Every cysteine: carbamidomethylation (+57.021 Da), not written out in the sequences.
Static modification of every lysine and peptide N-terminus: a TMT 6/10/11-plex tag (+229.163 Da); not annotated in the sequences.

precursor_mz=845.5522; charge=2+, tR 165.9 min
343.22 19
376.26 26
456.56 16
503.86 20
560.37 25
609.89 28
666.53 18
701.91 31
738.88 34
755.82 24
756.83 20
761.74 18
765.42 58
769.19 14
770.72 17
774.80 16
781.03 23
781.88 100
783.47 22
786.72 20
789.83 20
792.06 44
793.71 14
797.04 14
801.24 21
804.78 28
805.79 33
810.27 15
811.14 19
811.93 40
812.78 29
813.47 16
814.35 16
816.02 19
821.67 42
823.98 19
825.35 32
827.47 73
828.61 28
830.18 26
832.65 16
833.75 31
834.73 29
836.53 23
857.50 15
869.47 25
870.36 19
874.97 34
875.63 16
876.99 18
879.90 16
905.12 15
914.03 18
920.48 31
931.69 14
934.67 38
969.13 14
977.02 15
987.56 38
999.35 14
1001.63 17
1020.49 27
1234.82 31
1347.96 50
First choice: ILGGSVLHLVLALR
Confidence: 99%
Monoisotopic mass: 1689.0868 Da; Protein: Ubiquitin-like protein NEDD8 (NEDD8, Q15843); Position in protein: 61-74; Order taken from the database: G3-V6, H8-R14
Interpreted peaks:
343.22 19 b_1
376.26 26 ?
456.56 16 b_2
503.86 20 ?
560.37 25 ?
609.89 28 ?
666.53 18 y_6-H2O or b_11++
701.91 31 ?
738.88 34 ?
755.82 24 ?
756.83 20 ?
761.74 18 ?
765.42 58 ?
769.19 14 ?
770.72 17 ?
774.80 16 ?
781.03 23 ?
781.88 100 ?
783.47 22 ?
786.72 20 ?
789.83 20 ?
792.06 44 ?
793.71 14 ?
797.04 14 ?
801.24 21 ?
804.78 28 ?
805.79 33 ?
810.27 15 ?
811.14 19 ?
811.93 40 ?
812.78 29 ?
813.47 16 ?
814.35 16 ?
816.02 19 ?
821.67 42 y_7
823.98 19 ?
825.35 32 ?
827.47 73 ?
828.61 28 ?
830.18 26 ?
832.65 16 ?
833.75 31 ?
834.73 29 ?
836.53 23 prec-H2O++
857.50 15 ?
869.47 25 b_7
870.36 19 ?
874.97 34 ?
875.63 16 ?
876.99 18 ?
879.90 16 ?
905.12 15 ?
914.03 18 ?
920.48 31 ?
931.69 14 ?
934.67 38 y_8
969.13 14 ?
977.02 15 ?
987.56 38 ?
999.35 14 ?
1001.63 17 ?
1020.49 27 ?
1234.82 31 y_12
1347.96 50 y_13

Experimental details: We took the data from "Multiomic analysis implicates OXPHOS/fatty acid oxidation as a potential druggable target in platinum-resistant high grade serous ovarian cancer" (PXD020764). Sample origin: Homo sapiens. Paired high grade serous ovarian cancer cell lines taken from three patients before and after acquiring platinum resistance were treated with carboplatin (8 and 24 hours) or vehicle, in biological triplicate, and profiled by multiomics to find pathways linked to resistance. These runs are the acetylome of the cell lines, multiplexed as six TMT-10plex groups, each with a pooled bridge channel. enzyme=trypsin. Spectra from Orbitrap Fusion, fragmentation method CID. Fragment tolerance: 0.5 m/z.